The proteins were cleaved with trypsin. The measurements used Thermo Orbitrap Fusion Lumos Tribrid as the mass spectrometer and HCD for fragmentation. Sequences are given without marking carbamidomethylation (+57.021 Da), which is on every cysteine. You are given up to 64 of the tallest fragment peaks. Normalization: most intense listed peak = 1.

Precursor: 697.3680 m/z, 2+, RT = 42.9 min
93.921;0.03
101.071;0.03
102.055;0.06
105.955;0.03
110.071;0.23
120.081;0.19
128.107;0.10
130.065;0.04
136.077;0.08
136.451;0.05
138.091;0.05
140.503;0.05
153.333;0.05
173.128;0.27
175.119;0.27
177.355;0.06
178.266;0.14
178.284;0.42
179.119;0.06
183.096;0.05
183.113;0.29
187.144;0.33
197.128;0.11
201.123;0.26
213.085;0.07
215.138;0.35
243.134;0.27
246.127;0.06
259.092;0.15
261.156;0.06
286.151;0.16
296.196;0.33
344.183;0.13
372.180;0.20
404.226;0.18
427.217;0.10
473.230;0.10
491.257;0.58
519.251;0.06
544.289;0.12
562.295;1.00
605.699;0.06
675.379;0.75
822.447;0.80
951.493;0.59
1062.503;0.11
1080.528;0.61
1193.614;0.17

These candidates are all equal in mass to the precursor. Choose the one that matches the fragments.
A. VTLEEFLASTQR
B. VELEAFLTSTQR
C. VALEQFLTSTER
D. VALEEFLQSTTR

A = VTLEEFLASTQR. Matched b and y ions per candidate: 10 for A, 3 for B, 3 for C and 2 for D.

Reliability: 99%
Peak annotations: immonium Q at 101.071 | immonium E at 102.055 | immonium F at 120.081 | a2+ at 173.128 | y1+ at 175.119 | b2-H2O+ at 183.113 | internal TL-CO at 187.144 | internal TL-H2O at 197.128 | b2+ at 201.123 | internal TL at 215.138 | internal LE at 243.134 | internal EE at 259.092 | y2-NH3+ at 286.151 | b3-H2O+ at 296.196 | internal TLE at 344.183 | internal LEE at 372.180 | y3+ at 404.226 | y4+ at 491.257 | y5-H2O+ at 544.289 | y5+ at 562.295 | y6+ at 675.379 | y7+ at 822.447 | y8+ at 951.493 | y9+ at 1080.528 | y10+ at 1193.614